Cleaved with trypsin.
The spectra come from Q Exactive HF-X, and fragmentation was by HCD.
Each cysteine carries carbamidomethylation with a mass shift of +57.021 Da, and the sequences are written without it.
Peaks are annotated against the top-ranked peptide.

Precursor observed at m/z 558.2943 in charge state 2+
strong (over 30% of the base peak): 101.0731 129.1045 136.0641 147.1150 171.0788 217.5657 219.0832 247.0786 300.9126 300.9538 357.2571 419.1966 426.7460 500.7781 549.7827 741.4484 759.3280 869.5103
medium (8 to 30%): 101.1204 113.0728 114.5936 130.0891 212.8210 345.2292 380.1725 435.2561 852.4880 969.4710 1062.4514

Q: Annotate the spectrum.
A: 101.0731 is Q immonium; 129.1045 is y1-18; 130.0891 is y1-17; 147.1150 is y1; 219.0832 is a2; 247.0786 is b2; 357.2571 is y3; 380.1725 is b6(2+); 426.7460 is y7-17(2+); 435.2561 is y7(2+); 500.7781 is y8(2+); 549.7827 is precursor-17(2+); 741.4484 is y6; 759.3280 is b6; 852.4880 is y7-17; 869.5103 is y7; 969.4710 is b8

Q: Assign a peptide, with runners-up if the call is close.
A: DMQNNRPIK
Confidence in the match: 99%